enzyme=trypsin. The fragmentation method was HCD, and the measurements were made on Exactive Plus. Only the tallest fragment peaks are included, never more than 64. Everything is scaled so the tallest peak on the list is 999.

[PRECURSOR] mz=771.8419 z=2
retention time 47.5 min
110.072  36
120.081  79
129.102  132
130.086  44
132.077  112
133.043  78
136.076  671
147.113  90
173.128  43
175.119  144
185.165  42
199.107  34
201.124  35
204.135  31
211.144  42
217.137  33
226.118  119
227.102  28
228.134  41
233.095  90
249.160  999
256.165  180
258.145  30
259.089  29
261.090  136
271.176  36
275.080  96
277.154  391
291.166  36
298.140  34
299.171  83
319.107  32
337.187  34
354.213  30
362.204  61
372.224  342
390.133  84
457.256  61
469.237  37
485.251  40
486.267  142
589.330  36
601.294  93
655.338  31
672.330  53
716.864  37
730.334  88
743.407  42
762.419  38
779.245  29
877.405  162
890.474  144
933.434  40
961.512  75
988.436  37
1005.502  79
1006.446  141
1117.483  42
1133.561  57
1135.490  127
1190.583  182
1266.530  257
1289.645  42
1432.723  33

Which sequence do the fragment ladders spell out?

The 2+ precursor ion, m/z 771.8419, has neutral mass 1541.669 Da.

y ladder, starting at 19.018 for water plus a proton, read from the C-terminus:
y1 147.113: +128.095 = K
y3 372.224: +225.111 = a gap (could be P + Q, in either order)
y4 486.267: +114.043 = N
y5 601.294: +115.027 = D
y6 730.334: +129.040 = E
y7 877.405: +147.071 = F
y8 1006.446: +129.041 = E
y9 1135.490: +129.044 = E
y10 1266.530: +131.040 = M
Gap from the last y ion to MH+: 276.15 = a gap (could be L/I + Y, in either order)

What the steps support is <276.15>MEEFEDN<225.111>K; they leave the rest open.

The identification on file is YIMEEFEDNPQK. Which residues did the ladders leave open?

YI weighs 276.147, for the gap of 276.15.
PQ weighs 225.111, for the gap of 225.111.
Peptide mass: 1541.671 Da (calculated).

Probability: 0.99
Assignments:
147.113	y1
372.224	y3
486.267	y4
601.294	y5
730.334	y6
877.405	y7
1006.446	y8
1135.490	y9
1266.530	y10
277.154	b2
129.102	y1-H2O
130.086	y1-NH3
258.145	y2-NH3
354.213	y3-H2O
469.237	y4-NH3
988.436	y8-H2O
1117.483	y9-H2O
249.160	a2
226.118	int PQ
233.095	int ME-CO
261.090	int ME
390.133	int MEE
120.081	imm F
136.076	imm Y